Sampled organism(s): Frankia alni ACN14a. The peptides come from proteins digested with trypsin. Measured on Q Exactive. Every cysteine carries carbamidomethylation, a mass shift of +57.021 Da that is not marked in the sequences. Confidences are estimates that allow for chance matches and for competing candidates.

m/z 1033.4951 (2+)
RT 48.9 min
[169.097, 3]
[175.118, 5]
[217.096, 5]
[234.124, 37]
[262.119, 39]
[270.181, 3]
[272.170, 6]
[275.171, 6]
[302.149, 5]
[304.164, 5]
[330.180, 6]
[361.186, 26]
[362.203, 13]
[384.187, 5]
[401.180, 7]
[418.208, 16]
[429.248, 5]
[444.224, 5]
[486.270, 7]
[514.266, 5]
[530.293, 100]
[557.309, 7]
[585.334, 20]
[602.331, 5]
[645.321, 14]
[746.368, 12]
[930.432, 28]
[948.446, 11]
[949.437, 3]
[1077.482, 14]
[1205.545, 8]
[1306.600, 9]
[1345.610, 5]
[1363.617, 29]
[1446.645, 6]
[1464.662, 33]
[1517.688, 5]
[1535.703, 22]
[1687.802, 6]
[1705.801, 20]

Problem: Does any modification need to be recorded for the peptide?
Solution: Yes, namely oxidation on W12.

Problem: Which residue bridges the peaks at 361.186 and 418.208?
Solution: The gap is 57.022, which matches glycine (G), residue mass 57.021.

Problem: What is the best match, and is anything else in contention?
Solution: NFVGLATGTQEW[Oxidation]TDPASGAK
Confidence: 0.90

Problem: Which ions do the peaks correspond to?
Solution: 169.10 is int PA; 234.12 is a(2); 262.12 is b(2); 270.18 is int VGL; 275.17 is y(3); 304.16 is int FVG; 361.19 is b(3); 362.20 is y(4); 384.19 is int PASGA; 401.18 is b(4)-NH3; 418.21 is b(4); 514.27 is b(5)-NH3; 530.29 is y(6); 602.33 is b(6); 645.32 is y(7); 746.37 is y(8); 930.43 is y(9)-H2O; 948.45 is y(9); 1077.48 is y(10); 1205.55 is y(11); 1306.60 is y(12); 1345.61 is y(13)-H2O; 1363.62 is y(13); 1446.65 is y(14)-H2O; 1464.66 is y(14); 1517.69 is y(15)-H2O; 1535.70 is y(15); 1687.80 is y(17)-H2O; 1705.80 is y(17)

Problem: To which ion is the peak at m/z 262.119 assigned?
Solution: mz=262.119; ion=b(2); description=the first 2 residues (NF), charge 1+

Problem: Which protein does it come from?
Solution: Peptidyl-prolyl cis-trans isomerase (fkpA, Q0RB00), residues 31 to 50.